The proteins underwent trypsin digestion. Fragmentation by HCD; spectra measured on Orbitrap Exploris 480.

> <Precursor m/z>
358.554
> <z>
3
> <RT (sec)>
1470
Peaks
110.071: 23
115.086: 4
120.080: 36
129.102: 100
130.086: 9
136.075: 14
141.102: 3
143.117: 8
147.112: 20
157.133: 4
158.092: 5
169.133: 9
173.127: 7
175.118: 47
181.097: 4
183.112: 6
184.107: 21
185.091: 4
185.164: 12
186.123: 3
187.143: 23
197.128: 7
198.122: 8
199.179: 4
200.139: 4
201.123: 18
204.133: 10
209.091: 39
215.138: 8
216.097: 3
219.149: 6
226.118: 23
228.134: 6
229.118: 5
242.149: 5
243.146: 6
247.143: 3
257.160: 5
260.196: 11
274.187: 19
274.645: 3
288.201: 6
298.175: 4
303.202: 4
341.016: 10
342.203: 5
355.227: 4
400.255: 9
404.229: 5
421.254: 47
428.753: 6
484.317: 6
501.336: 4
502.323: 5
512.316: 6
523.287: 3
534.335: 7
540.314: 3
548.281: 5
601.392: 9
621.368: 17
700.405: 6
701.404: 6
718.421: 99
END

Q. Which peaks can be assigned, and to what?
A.
175.118: y1 +R
274.187: y2 +V
421.254: y3 +F
534.335: y4 +I
621.368: y5 +S
718.421: y6 +P
228.134: b2 +LN
540.314: b5 +KPS
158.092: y1-NH3
257.160: y2-NH3
404.229: y3-NH3
700.405: y6-H2O
701.404: y6-NH3
523.287: b5-NH3
200.139: a2
512.316: a5
298.175: int PSI
120.080: imm. F

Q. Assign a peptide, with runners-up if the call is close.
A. LNKPSIFVR
Assignment confidence: 0.99